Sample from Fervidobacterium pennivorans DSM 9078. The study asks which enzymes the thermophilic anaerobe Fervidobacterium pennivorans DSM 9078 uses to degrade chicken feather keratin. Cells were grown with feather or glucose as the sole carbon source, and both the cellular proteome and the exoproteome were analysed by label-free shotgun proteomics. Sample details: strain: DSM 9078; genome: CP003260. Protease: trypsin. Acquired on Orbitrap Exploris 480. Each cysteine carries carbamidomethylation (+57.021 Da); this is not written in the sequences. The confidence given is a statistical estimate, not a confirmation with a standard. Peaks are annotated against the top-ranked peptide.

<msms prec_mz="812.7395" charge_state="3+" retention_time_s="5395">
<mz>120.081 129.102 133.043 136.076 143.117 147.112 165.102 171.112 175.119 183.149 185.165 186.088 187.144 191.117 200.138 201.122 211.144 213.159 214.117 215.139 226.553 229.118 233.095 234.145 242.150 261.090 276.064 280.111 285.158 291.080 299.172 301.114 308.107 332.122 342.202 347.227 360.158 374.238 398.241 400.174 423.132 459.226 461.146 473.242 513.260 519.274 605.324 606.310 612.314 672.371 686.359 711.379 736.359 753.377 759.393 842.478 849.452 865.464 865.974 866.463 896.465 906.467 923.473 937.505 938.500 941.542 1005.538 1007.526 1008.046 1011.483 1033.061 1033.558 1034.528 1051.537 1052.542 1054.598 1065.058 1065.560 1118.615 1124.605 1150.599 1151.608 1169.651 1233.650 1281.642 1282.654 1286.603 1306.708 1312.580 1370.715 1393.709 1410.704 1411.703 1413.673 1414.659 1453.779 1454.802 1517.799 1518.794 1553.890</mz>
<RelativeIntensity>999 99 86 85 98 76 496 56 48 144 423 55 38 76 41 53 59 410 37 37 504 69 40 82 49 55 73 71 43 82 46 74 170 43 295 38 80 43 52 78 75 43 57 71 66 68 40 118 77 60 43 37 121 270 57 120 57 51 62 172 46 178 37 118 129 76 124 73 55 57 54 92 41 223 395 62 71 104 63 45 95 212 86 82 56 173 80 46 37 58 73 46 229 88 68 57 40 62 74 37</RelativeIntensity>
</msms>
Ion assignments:
120.081: imm F
129.102: y1-H2O
133.043: imm C(cam)
147.112: y1
280.111: a2
301.114: internal DGQ
308.107: b2
374.238: y3
398.241: internal GQVL
423.132: b3
461.146: internal CDGQ
672.371: y6-CH4SO
736.359: y6
759.393: y13²⁺
849.452: y7
865.464: y15²⁺
906.467: y8
941.542: y9-CH4SO
1005.538: y9
1007.526: y18²⁺
1033.061: y19-CH4SO²⁺
1033.558: y19-CH4SO²⁺ iso1
1065.058: y19²⁺
1065.560: y19²⁺ iso1
1118.615: y10
1169.651: y11-CH4SO
1233.650: y11
1306.708: y12-CH4SO
1370.715: y12
1413.673: b12-H2O
1414.659: b12-NH3
1453.779: y13-CH4SO
1517.799: y13
1518.794: y13 iso1
Possible peptides:
1) FCDGQVLVFHDIVGLSQM(+15.99)NLK 99%
PTMs: oxidation on M18; Formula: C108H170N28O32S2; Monoisotopic mass: 2435.1977 Da; Precursor error: -0.4 ppm; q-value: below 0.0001; Protein's organism: Fervidobacterium pennivorans; Precursor neutral mass: 2435.197 Da
Looks chimeric with: IVEMVNAIFSGDISK [z=2] - b2 213.159, y2 234.145, b3 342.202, y3 347.227, b4 473.242, y5 519.274, y6 606.310, y7 753.377, y8 866.463, y10 1051.537, y12 1281.642